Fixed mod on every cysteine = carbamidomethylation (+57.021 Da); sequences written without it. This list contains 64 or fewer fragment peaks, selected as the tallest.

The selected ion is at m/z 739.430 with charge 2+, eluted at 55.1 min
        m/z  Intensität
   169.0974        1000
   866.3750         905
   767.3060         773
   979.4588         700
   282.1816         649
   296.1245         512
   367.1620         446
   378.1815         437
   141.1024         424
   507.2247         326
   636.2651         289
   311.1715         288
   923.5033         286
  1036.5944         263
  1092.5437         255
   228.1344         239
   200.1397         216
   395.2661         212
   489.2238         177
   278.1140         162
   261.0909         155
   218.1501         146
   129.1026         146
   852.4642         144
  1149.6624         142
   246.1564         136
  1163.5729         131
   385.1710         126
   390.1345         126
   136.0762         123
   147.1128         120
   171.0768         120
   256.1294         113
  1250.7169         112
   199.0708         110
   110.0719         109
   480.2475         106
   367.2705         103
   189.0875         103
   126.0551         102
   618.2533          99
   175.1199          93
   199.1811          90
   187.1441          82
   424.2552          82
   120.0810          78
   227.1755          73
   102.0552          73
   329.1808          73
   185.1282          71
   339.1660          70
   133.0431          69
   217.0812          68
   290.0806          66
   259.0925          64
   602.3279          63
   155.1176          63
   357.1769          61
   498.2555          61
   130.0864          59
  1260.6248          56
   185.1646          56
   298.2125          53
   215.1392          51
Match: NLTIIALHIGGEAR
Estimated probability: 99%
Chemical formula: C65H112N20O19; Cleavages seen: 8 of 13; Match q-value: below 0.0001
Fragment ions: {"102.0552": "Imm-E", "110.0719": "Imm-H", "175.1199": "y1", "200.1397": "a2", "228.1344": "b2", "246.1564": "y2", "311.1715": "b3-H2O", "329.1808": "b3", "424.2552": "b4-H2O", "602.3279": "y6", "852.4642": "y8", "923.5033": "y9", "1036.5944": "y10", "1149.6624": "y11", "1250.7169": "y12"}
Apparently also in the isolation window: ESPALLVMEECAK (2+), giving y1 147.1128, b2 217.0812, y2 218.1501, y3 378.1815, b4 385.1710, b5 498.2555, y4 507.2247, y5 636.2651, y6 767.3060, y7 866.3750, y8 979.4588, y9 1092.5437, y10 1163.5729, y11 1260.6248

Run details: The sample: material: cell pellet. The peptides come from proteins digested with trypsin. Which instrument? Q Exactive.